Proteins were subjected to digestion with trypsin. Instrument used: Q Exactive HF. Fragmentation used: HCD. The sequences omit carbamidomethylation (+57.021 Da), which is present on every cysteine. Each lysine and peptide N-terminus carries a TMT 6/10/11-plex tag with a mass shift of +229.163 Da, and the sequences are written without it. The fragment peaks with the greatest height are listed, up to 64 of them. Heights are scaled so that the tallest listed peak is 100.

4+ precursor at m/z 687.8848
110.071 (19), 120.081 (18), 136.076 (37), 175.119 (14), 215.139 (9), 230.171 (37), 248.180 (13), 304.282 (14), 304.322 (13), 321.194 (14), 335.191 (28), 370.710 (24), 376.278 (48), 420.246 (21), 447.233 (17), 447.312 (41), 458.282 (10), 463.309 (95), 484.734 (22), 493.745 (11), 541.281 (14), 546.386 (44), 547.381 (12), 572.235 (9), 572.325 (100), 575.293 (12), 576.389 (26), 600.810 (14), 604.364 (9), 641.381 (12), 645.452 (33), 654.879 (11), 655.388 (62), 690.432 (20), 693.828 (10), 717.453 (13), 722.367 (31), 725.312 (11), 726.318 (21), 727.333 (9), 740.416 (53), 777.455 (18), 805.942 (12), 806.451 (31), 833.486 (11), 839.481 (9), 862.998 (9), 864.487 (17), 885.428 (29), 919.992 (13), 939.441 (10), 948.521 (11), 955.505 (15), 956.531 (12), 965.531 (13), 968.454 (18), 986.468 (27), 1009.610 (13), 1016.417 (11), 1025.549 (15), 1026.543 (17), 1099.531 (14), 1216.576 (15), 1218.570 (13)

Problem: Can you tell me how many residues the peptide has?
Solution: It contains 21 residues.

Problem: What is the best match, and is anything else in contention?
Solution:
- IDNPAVADIYTEHAHQVVVAK (high)

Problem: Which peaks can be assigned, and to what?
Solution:
y1: 376.278
y2: 447.312
y3: 546.386
y4: 645.452
y12++: 805.942
y14++: 919.992
y15++: 955.505
b2: 458.282
b3: 572.325
b5: 740.416
b6: 839.481
b8: 1025.549
H immonium: 110.071
Y immonium: 136.076
tag ion: 230.171
b8 isotope: 1026.543